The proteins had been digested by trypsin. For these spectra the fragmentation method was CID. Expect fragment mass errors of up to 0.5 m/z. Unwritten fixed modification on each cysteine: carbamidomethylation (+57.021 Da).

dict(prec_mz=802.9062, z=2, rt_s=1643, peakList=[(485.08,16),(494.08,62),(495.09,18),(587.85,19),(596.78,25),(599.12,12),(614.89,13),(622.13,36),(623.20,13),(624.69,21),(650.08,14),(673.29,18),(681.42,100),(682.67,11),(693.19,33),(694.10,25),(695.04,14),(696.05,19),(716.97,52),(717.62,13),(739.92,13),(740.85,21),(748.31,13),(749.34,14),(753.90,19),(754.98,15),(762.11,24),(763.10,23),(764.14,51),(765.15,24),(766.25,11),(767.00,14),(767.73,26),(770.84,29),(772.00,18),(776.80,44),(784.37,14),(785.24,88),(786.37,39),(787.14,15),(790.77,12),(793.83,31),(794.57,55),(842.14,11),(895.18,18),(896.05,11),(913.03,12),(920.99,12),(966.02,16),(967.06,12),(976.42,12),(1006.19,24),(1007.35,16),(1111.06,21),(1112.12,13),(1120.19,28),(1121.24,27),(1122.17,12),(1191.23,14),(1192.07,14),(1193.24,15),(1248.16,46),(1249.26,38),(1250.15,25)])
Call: ATAIGANNQAAQSM[Oxidation]LK (firm, 99%)
Molecular formula: C65H113N21O24S; Error: -0.6 ppm; Intensity explained: 48%; Precursor neutral mass: 1603.798 Da; Stretches of unproven order: A1-T2, N8-Q9, S13-K16
Fragment annotation: y4 at 494.08; y5 +Q at 622.13; y6 +A at 693.19; y7 +A at 764.14; y9 +NQ at 1006.19; y10 +N at 1120.19; y11 +A at 1191.23; y12 +G at 1248.16; y12++ at 624.69; y13++ +I at 681.42; y14++ +A at 716.97; b6 at 485.08; b7 +N at 599.12; b8-NH3 at 696.05; b10-NH3 at 895.18; precursor-H2O++ at 793.83; precursor-NH3++ at 794.57; y4 isotope at 495.09; y5 isotope at 623.20; y7 isotope at 765.15; b10-NH3 isotope at 896.05; y9 isotope at 1007.35; y12 isotope at 1249.26